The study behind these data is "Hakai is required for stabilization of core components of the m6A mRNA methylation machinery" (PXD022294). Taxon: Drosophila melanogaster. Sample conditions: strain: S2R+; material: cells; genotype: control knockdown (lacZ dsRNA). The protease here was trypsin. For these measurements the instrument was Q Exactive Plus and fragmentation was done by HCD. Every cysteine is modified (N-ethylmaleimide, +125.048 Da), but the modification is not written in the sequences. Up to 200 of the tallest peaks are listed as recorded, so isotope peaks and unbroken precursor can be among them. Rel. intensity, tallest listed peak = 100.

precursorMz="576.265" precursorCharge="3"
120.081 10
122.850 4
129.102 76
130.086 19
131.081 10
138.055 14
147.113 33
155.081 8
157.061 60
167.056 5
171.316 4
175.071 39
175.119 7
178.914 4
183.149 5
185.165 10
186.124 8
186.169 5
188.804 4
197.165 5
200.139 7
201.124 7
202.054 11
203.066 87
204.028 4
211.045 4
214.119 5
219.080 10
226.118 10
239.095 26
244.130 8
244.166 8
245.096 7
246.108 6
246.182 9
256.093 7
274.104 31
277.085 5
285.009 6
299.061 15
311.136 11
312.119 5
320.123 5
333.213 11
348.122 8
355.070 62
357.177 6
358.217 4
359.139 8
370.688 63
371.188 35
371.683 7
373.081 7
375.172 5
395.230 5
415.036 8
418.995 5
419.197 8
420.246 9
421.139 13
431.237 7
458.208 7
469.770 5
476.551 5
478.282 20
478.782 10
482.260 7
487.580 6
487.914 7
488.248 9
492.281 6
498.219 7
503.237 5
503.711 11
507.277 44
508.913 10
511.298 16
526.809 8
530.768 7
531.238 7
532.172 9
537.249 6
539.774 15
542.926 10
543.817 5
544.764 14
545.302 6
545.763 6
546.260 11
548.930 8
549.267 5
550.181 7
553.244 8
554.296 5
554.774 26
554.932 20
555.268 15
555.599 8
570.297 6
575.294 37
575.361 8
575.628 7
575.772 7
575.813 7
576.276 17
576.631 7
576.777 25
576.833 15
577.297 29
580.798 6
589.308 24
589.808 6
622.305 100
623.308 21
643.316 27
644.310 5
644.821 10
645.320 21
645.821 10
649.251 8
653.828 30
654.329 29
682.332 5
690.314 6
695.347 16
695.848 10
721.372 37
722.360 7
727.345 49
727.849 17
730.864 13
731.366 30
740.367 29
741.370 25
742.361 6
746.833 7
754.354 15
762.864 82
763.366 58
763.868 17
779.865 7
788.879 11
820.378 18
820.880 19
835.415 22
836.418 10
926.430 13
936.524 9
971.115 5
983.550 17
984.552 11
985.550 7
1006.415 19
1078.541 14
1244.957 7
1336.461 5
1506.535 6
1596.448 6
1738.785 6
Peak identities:
147.11  y1+ +K
246.18  y2+ +V
333.21  y3+ +S
420.25  y4+ +S
507.28  y5+ +S
622.31  y6+ +D
721.37  y7+ +V
835.42  y8+ +N
482.26  y9++ +K
1078.54  y10+ +D
539.77  y10++
589.31  y11++ +V
653.83  y12++ +E
727.35  y13++ +M[Oxidation]
762.86  y14++ +A
508.91  y14+++
820.38  y15++ +D
203.07  b2+ +SD
274.10  b3+ +A
421.14  b4+ +M[Oxidation]
550.18  b5+ +E
649.25  b6+ +V
1006.42  b9+ +DKN
503.71  b9++
553.24  b10++ +V
129.10  y1-H2O+
130.09  y1-NH3+
530.77  y10-H2O++
580.80  y11-NH3++
644.82  y12-H2O++
645.32  y12-NH3++
695.35  y13-CH4SO++
730.86  y14-CH4SO++
754.35  y14-NH3++
256.09  b3-H2O+
532.17  b5-H2O+
175.07  a2+
246.11  a3+
554.93  p-CH4SO+++
186.12  internal NV-CO
214.12  internal NV
219.08  internal AM[Oxidation]
244.13  internal DK
277.09  internal M[Oxidation]E
348.12  internal AM[Oxidation]E
555.27  p-CH4SO+++ M+1
555.60  p-CH4SO+++ M+2
589.81  y11++ M+1
623.31  y6+ M+1
645.82  y12-NH3++ M+1
654.33  y12++ M+1
695.85  y13-CH4SO++ M+1
727.85  y13++ M+1
763.37  y14++ M+1
763.87  y14++ M+2
820.88  y15++ M+1
836.42  y8+ M+1
Possible sequences:
  SDAM[Oxidation]EVDKNVDSSSVK | near certain
Matched intensity: 52%
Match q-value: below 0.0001
From protein: Proteasome-associated protein ECM29 homolog (CG8858, Q9V677)
Protein's organism: Drosophila melanogaster
Measured neutral mass: 1725.773 Da
Likely interfering peptide: AKIQDKEGIPPDQQR (3+), giving y1+ 175.12, b2+ 200.14, y3+ 431.24, y4+ 546.26, y5+ 643.32, y6+ 740.37, b9+ 983.55